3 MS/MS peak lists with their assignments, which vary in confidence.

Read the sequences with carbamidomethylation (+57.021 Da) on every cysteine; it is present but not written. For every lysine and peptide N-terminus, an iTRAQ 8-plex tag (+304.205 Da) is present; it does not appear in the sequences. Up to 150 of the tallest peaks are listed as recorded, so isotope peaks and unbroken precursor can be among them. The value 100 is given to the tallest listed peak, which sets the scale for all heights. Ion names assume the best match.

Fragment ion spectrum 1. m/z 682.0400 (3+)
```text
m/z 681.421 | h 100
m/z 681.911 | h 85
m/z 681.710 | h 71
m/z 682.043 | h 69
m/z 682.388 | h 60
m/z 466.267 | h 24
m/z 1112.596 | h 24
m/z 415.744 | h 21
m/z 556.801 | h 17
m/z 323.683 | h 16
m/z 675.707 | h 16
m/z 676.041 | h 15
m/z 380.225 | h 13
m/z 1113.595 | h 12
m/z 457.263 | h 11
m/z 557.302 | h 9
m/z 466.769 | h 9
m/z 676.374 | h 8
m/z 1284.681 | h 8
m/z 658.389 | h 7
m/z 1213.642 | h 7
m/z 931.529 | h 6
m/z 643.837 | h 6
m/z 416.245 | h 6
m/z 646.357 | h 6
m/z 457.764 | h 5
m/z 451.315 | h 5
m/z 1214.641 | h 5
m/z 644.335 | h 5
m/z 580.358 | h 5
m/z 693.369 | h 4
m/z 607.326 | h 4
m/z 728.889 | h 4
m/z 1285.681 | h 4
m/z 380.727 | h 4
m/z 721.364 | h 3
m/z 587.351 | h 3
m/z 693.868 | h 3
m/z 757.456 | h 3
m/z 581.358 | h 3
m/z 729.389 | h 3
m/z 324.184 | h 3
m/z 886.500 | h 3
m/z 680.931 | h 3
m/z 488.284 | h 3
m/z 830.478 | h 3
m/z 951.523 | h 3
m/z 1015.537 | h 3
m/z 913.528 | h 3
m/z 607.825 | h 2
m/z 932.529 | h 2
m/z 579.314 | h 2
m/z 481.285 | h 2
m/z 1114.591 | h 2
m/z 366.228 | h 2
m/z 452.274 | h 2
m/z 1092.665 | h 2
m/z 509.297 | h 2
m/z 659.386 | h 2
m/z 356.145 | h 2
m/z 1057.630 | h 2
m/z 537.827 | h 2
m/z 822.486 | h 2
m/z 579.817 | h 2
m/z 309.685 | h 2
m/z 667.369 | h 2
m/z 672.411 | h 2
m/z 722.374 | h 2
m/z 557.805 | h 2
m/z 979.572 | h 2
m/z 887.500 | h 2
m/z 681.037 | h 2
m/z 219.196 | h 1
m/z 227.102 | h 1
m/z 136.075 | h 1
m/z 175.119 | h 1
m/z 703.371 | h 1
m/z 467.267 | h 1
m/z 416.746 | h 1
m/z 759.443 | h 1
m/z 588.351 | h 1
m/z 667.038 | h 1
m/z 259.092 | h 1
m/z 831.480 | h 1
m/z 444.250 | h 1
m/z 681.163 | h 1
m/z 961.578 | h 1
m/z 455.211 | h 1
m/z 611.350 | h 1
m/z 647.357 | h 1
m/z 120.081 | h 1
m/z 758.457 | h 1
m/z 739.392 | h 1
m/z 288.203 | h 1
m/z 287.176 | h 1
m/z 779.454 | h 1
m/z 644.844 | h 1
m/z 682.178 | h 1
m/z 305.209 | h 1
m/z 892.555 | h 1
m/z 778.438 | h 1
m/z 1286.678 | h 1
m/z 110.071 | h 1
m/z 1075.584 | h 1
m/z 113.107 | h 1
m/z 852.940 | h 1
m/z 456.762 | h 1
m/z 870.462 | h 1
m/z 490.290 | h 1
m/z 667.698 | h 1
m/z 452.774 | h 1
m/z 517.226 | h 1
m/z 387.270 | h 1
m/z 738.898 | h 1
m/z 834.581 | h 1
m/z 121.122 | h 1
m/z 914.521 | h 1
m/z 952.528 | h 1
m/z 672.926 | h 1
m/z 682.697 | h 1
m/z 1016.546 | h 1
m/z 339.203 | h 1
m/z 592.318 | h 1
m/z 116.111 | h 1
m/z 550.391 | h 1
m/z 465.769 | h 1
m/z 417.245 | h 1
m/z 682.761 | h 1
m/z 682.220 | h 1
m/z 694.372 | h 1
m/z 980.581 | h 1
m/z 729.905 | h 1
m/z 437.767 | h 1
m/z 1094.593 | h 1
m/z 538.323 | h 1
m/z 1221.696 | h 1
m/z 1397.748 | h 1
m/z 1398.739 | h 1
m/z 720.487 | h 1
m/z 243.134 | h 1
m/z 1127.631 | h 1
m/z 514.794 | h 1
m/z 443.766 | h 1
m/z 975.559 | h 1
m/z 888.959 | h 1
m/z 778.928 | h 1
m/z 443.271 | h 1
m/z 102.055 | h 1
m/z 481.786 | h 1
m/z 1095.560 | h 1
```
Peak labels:
mz,ion
102.055,imm E
110.071,imm H
113.107,reporter
116.111,reporter
121.122,reporter
175.119,y(1)
227.102,internal PE
243.134,internal LE
259.092,internal EE
323.683,b(3)++
324.184,b(3)++ isotope
356.145,internal PEE
380.225,b(4)++
380.727,b(4)++ isotope
415.744,b(5)++
416.245,b(5)++ isotope
416.746,b(5)++ 2nd isotope
417.245,b(5)++ 3rd isotope
455.211,internal PEEV
457.263,b(6)-H2O++
457.764,b(6)-H2O++ isotope
466.267,b(6)++
466.769,b(6)++ isotope
467.267,b(6)++ 2nd isotope
488.284,y(4)
509.297,b(2)
514.794,b(7)++
556.801,y(10)++
557.302,y(10)++ isotope
557.805,y(10)++ 2nd isotope
579.314,b(8)++
579.817,b(8)++ isotope
587.351,y(5)
588.351,y(5) isotope
607.326,y(11)++
607.825,y(11)++ isotope
643.837,b(9)++
644.335,b(9)++ isotope
646.357,b(3)
647.357,b(3) isotope
658.389,y(6)
675.707,prec-H2O+++
676.041,prec-H2O+++ isotope
676.374,prec-H2O+++ 2nd isotope
681.710,prec+++
682.043,prec+++ isotope
693.369,b(10)++
693.868,b(10)++ isotope
694.372,b(10)++ 2nd isotope
728.889,b(11)++
729.389,b(11)++ isotope
757.456,y(7)
758.457,y(7) isotope
759.443,b(4)
830.478,b(5)
831.480,b(5) isotope
886.500,y(8)
887.500,y(8) isotope
913.528,b(6)-H2O
931.529,b(6)
932.529,b(6) isotope
1015.537,y(9)
1016.546,y(9) isotope
1094.593,y(10)-H2O
1095.560,y(10)-NH3
1112.596,y(10)
1113.595,y(10) isotope
1114.591,y(10) 2nd isotope
1213.642,y(11)
1214.641,y(11) isotope
1284.681,y(12)
1285.681,y(12) isotope
1286.678,y(12) 2nd isotope
1397.748,y(13)
Sequence: GFHIATPEEVAVALER picked at isotope +1
Posterior probability: 98%
Formula: C85[13C]7H147N24[15N]O27; Backbone bonds with an ion: 12 of 15; Protein's organism: Phaeodactylum tricornutum

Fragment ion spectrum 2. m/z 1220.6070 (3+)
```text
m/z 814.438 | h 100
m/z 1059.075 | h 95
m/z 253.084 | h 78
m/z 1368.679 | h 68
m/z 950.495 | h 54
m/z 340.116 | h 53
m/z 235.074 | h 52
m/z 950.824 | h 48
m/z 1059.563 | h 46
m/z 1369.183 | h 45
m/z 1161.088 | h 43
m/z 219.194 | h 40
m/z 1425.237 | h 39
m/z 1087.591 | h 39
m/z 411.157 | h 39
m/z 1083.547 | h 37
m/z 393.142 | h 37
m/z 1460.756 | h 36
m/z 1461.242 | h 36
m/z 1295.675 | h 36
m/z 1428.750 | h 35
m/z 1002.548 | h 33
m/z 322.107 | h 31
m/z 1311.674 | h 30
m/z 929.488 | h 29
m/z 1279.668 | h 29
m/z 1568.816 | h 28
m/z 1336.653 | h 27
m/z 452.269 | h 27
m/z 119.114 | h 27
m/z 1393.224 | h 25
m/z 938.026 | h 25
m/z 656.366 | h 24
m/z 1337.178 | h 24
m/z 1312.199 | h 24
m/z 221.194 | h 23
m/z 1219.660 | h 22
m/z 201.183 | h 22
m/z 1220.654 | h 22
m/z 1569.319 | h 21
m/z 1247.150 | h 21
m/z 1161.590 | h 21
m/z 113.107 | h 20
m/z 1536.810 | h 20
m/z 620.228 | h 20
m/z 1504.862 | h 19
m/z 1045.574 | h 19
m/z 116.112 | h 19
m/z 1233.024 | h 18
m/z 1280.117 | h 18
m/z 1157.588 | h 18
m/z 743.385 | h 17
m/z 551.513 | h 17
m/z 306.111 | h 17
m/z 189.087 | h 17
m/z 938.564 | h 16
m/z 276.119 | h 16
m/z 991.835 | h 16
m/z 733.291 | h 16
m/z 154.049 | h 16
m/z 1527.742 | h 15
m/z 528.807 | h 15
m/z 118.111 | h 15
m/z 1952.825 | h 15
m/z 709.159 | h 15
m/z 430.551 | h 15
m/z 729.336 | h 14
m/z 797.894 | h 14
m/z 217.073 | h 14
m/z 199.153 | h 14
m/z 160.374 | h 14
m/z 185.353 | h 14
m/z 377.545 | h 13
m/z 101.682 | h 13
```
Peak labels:
mz,ion
113.107,reporter
116.112,reporter
118.111,reporter
119.114,reporter
189.087,y(2)-CH4SO
235.074,y(2)-H2O
253.084,y(2)
276.119,y(3)-CH4SO
306.111,internal ASM(+15.99)
322.107,y(3)-H2O
340.116,y(3)
393.142,y(4)-H2O
411.157,y(4)
656.366,b(3)
814.438,b(5)
950.495,b(7)-H2O
1083.547,b(8)
1161.088,b(16)++
1161.590,b(16)++ isotope
1247.150,b(18)++
1280.117,y(21)-H2O++
1295.675,b(10)
1311.674,b(19)++
1368.679,b(20)++
1369.183,b(20)++ isotope
1425.237,b(21)++
1460.756,b(22)++
1568.816,b(24)++
1569.319,b(24)++ isotope
Sequence: FGFSAPGDIVM(+31.99)KELGMTAENLASEIASM(+15.99)S
Posterior probability: 45%
Alternatives: FGFSAPGDIVMKELGM(+31.99)TAENLASEIASM(+15.99)S, probability 40%
The peaks do not settle the modification site.
Protein's organism: Phaeodactylum tricornutum

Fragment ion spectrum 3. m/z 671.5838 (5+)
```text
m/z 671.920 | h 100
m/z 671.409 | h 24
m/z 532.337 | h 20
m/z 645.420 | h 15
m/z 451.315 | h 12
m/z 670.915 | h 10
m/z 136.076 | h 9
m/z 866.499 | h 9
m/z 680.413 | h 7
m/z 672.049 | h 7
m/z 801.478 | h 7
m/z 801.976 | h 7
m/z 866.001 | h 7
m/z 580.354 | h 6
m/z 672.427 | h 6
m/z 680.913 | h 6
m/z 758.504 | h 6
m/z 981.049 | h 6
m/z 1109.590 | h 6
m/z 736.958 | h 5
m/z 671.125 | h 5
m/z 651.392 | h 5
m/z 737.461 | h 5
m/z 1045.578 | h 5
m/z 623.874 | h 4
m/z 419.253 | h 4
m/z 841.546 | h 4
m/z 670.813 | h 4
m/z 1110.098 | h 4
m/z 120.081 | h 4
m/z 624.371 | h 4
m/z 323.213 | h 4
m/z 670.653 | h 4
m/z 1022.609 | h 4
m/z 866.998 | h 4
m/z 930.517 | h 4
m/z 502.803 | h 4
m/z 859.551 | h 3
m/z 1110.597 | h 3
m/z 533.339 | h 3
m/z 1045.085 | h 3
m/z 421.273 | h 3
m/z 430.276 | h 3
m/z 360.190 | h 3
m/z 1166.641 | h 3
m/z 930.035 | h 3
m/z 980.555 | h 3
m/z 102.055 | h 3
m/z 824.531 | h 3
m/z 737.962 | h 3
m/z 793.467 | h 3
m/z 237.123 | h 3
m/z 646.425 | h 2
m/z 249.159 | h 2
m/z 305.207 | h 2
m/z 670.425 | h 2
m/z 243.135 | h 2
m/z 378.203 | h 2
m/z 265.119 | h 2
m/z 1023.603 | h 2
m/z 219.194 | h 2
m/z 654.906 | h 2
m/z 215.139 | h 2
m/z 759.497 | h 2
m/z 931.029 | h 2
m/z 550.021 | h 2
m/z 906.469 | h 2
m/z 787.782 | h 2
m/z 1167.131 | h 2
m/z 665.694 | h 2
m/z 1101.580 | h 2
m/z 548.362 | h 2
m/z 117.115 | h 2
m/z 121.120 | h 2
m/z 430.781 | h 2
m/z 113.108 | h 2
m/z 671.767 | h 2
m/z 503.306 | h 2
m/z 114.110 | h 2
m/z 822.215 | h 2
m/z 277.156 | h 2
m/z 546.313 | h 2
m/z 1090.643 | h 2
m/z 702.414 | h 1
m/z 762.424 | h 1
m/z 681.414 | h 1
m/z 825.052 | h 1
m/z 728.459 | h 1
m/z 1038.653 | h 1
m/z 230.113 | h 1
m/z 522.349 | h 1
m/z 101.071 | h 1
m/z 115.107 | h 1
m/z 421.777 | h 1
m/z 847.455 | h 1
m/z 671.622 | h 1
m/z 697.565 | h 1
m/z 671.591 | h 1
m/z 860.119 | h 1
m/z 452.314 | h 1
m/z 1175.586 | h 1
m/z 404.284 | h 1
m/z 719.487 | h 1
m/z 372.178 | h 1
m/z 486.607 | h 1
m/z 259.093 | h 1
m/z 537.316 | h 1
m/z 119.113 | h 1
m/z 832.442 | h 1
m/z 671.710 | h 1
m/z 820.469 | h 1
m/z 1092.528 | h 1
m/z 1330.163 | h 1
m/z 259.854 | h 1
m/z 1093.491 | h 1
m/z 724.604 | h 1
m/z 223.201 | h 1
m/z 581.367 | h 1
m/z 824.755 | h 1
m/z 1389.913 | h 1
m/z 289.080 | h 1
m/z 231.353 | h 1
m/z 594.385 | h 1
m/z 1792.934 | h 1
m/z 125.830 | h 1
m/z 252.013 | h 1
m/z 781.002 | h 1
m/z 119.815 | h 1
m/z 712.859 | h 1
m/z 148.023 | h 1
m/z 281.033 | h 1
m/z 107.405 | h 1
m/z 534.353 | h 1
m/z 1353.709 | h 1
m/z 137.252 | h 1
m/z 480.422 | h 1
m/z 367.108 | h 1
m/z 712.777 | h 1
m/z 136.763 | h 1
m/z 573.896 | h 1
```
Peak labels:
mz,ion
101.071,imm Q
102.055,imm E
113.108,reporter
114.110,reporter
115.107,reporter
117.115,reporter
119.113,reporter
121.120,reporter
136.076,imm Y
215.139,internal LT
230.113,internal TQ
237.123,internal TY-CO
243.135,internal IE
259.093,internal EE
265.119,internal TY
360.190,internal LTY-H2O
378.203,internal LTY
419.253,b(1)
451.315,y(1)
452.314,y(1) isotope
532.337,b(2)
533.339,b(2) isotope
537.316,y(7)-NH3++
580.354,y(2)
623.874,y(8)++
624.371,y(8)++ isotope
645.420,b(3)
646.425,b(3) isotope
651.392,y(3)
680.413,y(9)++
680.913,y(9)++ isotope
681.414,y(9)++ 2nd isotope
728.459,y(10)-NH3++
736.958,y(10)++
737.461,y(10)++ isotope
737.962,y(10)++ 2nd isotope
758.504,b(4)
762.424,y(4)-NH3
801.478,y(11)++
801.976,y(11)++ isotope
841.546,b(5)-H2O
859.551,b(5)
866.001,y(12)++
866.499,y(12)++ isotope
866.998,y(12)++ 2nd isotope
930.035,y(13)++
980.555,y(14)++
981.049,y(14)++ isotope
1022.609,b(6)
1045.085,y(15)++
1045.578,y(15)++ isotope
1090.643,y(7)
1109.590,y(16)++
1110.098,y(16)++ isotope
1110.597,y(16)++ 2nd isotope
Sequence: NLILTYIEETQEEILRPLTQAEK picked at isotope +1
Posterior probability: 98%
Formula: C136[13C]14H250N36[15N]2O47; Backbone bonds with an ion: 19 of 22; Protein's organism: Phaeodactylum tricornutum

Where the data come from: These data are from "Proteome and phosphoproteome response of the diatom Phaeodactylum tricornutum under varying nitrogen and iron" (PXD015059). Organism(s): Phaeodactylum tricornutum. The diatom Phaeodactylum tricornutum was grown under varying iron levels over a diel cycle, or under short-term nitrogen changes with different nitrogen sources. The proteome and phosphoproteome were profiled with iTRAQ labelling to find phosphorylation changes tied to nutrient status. Protein cleavage by trypsin. Run on LTQ Orbitrap Velos.